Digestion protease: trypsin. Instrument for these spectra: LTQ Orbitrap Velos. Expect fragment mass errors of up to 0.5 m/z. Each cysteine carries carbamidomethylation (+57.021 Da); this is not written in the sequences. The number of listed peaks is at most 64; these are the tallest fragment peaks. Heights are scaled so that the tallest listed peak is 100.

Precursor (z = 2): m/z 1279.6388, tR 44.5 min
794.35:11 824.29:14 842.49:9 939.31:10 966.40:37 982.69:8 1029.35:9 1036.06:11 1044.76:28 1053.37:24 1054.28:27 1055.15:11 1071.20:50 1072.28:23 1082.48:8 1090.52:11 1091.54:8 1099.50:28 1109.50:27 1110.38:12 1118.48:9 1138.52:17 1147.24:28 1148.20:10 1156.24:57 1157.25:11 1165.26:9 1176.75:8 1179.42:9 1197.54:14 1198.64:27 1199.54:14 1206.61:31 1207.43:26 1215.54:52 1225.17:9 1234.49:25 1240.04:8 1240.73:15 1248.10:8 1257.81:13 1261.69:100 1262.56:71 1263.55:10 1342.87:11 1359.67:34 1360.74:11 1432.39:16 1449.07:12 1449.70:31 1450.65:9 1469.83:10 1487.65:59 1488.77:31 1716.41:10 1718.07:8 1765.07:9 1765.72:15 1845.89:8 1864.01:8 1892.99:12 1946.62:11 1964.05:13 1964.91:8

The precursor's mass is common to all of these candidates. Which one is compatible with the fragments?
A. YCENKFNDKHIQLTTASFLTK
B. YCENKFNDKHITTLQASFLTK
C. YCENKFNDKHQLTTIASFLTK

YCENKFNDKHITTLQASFLTK (B). Count the b and y ions that match: 16 for A, 18 for B and 14 for C.

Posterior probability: 0.99
Explained peaks:
794.35,y7
1109.50,y10
1359.67,y12
1487.65,y13
1864.01,y16
842.49,b6
1071.20,b8
1449.70,b11
1892.99,b15
1156.24,b19²⁺
1206.61,b20²⁺
1469.83,y13-H2O
1845.89,y16-H2O
824.29,b6-H2O
939.31,b7-NH3
1054.28,b8-NH3
1432.39,b11-NH3
1053.37,b8-H2O or y18²⁺
1055.15,b8-NH3 iso1
1072.28,b8 iso1
1110.38,y10 iso1
1360.74,y12 iso1
1450.65,b11 iso1
1488.77,y13 iso1